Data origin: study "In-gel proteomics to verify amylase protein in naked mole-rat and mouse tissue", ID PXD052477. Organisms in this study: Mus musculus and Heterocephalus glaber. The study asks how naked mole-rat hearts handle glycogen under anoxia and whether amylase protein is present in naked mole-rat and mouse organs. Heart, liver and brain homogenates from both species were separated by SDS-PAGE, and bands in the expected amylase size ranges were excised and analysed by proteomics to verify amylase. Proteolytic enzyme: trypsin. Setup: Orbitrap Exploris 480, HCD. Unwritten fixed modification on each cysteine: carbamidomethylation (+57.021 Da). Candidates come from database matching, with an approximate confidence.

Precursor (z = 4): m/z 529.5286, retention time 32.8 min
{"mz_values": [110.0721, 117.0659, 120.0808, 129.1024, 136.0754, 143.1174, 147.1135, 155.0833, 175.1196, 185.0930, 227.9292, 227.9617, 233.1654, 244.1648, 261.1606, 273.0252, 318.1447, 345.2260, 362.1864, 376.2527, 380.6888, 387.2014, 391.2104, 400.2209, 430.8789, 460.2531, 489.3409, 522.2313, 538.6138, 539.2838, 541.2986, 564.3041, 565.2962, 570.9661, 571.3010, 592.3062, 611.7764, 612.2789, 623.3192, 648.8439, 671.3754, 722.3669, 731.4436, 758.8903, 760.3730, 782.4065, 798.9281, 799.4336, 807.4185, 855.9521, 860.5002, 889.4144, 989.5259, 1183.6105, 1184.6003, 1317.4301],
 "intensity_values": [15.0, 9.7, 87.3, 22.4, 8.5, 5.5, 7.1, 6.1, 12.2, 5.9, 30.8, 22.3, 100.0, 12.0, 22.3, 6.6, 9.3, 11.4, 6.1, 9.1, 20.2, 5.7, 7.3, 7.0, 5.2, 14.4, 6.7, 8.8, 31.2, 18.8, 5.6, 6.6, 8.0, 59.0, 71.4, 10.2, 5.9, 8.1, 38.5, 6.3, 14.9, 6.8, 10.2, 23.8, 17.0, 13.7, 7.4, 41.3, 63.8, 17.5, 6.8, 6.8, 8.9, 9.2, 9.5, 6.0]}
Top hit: FIGSPPGYIGHEEGGQLTKK
Probability correct: 0.99
Theoretical neutral mass: 2114.0797 Da; Precursor error: +2.7 ppm; Cleavages seen: 12 of 19; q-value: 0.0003; Precursor neutral mass: 2114.085 Da
Ion assignments:
- imm H, 110.0721
- imm F, 120.0808
- y1-H2O, 129.1024
- imm Y, 136.0754
- y1, 147.1135
- PG internal, 155.0833
- SP internal, 185.0930
- a2, 233.1654
- b2, 261.1606
- PGY internal, 318.1447
- y3, 376.2527
- b4-H2O, 387.2014
- GQLT internal, 400.2209
- y4, 489.3409
- y15+++, 538.6138
- y16+++, 570.9661
- y16+++ 13C, 571.3010
- y11++, 592.3062
- y12++, 648.8439
- y7, 731.4436
- y14++, 758.8903
- y15++, 807.4185
- y16++, 855.9521
- y8, 860.5002
- b10, 989.5259
- y11, 1183.6105